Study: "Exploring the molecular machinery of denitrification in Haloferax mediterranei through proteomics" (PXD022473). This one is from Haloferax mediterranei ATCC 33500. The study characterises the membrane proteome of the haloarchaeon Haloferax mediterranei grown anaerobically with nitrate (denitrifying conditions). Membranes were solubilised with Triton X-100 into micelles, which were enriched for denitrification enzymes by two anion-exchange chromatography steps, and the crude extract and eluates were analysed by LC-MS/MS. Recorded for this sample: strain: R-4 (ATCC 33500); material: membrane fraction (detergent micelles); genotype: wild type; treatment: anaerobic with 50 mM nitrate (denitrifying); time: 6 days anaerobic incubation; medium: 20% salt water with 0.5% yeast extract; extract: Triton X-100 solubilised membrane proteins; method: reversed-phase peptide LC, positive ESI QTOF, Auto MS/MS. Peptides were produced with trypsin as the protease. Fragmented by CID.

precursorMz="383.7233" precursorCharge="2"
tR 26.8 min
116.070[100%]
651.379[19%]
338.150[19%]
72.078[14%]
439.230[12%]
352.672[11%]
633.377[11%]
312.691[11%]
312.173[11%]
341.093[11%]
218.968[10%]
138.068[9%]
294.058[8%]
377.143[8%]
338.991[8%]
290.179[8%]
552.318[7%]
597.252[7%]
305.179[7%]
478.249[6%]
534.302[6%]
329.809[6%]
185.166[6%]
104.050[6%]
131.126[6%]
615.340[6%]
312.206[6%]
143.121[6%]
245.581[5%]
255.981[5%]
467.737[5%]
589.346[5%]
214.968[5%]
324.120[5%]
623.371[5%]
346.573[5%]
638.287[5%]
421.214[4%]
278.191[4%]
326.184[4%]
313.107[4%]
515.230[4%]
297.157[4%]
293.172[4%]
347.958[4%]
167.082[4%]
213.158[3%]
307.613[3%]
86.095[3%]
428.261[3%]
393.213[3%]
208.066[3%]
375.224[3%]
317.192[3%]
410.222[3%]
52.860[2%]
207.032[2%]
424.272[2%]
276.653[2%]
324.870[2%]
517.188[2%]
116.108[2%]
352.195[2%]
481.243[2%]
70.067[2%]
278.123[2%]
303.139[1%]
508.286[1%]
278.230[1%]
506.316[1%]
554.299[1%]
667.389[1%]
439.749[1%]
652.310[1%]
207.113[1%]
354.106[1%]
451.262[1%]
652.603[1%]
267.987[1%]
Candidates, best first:
1) VITHTVP - very likely
Modifications: none
Monoisotopic mass: 765.4385 Da
Error: -8.4 ppm
Share of listed intensity explained: 39%
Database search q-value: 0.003
Protein: Large ribosomal subunit protein uL3 (rplC, I3R7Q9)
Organism: Haloferax mediterranei
Observed mass: 765.432 Da
Termini: one end was not made by the enzyme
Order not shown by the fragments: T3-H4
What each peak is: 116.070 = y1, 554.299 = y5, 667.389 = y6, 213.158 = b2, 451.262 = b4, 552.318 = b5, 651.379 = b6, 534.302 = b5-H2O, 633.377 = b6-H2O, 317.192 = b6-H2O²⁺, 185.166 = a2, 352.195 = int(ITH), 439.230 = int(THTV), 70.067 = imm P, 72.078 = imm V, 86.095 = imm L/I